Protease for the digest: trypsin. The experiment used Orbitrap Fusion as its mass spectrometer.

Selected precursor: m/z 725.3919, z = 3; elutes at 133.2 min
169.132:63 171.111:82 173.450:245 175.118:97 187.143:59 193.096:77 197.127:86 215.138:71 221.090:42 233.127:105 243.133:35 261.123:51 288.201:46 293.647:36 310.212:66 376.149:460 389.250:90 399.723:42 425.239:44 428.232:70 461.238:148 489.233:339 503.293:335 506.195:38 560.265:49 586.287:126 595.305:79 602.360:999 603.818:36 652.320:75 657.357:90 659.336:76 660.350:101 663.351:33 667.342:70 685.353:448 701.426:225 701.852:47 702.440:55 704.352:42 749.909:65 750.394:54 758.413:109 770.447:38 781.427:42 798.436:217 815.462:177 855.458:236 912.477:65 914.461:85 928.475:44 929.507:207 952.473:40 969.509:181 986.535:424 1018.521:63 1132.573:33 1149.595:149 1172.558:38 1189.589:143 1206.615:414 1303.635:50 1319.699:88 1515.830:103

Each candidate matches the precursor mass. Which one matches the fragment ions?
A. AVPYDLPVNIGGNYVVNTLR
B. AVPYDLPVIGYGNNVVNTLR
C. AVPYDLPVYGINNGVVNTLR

Answer: B, AVPYDLPVIGYGNNVVNTLR. In terms of matched b and y ions, the counts are 14 for A, 19 for B and 15 for C.

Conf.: firm, 99%
Peak identities:
- internal VP-CO, 169.132
- b2, 171.111
- y1, 175.118
- internal TL-CO, 187.143
- internal GY-CO, 193.096
- internal VP, 197.127
- internal TL, 215.138
- internal GY, 221.090
- internal PY-CO, 233.127
- internal PY, 261.123
- y2, 288.201
- internal LPV, 310.212
- internal PYD, 376.149
- y3, 389.250
- y7-NH3^2+, 399.723
- internal DLPV, 425.239
- internal PYDL, 489.233
- y4, 503.293
- internal PYDLP, 586.287
- y11-NH3^2+, 595.305
- y5, 602.360
- y11^2+, 603.818
- b6, 659.336
- y12^2+, 660.350
- internal PYDLPV, 685.353
- y6, 701.426
- y14-NH3^2+, 749.909
- y14^2+, 758.413
- y7-NH3, 798.436
- y7, 815.462
- b8, 855.458
- y8-NH3, 912.477
- y8, 929.507
- y9-NH3, 969.509
- y9, 986.535
- y10-NH3, 1132.573
- y10, 1149.595
- y11-NH3, 1189.589
- y11, 1206.615
- y12, 1319.699
- y14, 1515.830